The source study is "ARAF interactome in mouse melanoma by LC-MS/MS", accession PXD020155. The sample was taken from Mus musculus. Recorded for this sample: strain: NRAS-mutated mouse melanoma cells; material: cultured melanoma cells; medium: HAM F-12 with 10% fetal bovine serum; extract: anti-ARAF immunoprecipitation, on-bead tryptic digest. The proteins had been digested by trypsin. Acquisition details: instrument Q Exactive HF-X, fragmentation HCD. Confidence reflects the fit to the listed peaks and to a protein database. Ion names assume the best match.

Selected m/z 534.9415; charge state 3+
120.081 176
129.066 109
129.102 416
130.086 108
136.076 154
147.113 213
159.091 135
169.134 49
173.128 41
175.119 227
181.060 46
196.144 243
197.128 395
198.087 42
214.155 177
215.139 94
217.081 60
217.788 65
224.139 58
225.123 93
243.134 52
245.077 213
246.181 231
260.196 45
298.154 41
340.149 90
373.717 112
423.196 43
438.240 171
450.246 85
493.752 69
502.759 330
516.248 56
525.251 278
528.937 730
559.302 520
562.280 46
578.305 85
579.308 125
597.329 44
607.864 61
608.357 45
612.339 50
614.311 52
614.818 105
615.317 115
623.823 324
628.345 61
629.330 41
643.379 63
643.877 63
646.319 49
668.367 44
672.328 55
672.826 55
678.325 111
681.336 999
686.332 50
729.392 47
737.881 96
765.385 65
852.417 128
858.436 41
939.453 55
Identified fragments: 175.119: y1, 214.155: a2, 215.139: int EL-CO, 217.081: int DE-CO, 224.139: b2-H2O, 225.123: b2-NH3, 243.134: int EL, 245.077: int DE, 340.149: b3-NH3, 373.717: y6^2, 438.240: y7^2, 493.752: y8-H2O^2, 502.759: y8^2, 528.937: precursor-H2O^3, 559.302: y9^2, 614.818: y10-H2O^2, 615.317: y10-H2O^2 M+1, 623.823: y10^2, 672.328: y11-H2O^2, 672.826: y11-NH3^2, 681.336: y11^2, 737.881: y12^2, 858.436: y7-NH3
Suggested sequence: QIDELEETNRSLR - confident, 99%
Chemical formula: C65H111N21O26 | Monoisotopic mass: 1601.8009 Da | Share of listed intensity explained: 53% | Bond coverage: 8 of 12 | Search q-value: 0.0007 | Source protein: Filamin A-interacting protein 1-like (Filip1l, Q6P6L0) | Location: 331-343 | Order not fixed by the main ion series: T8-L12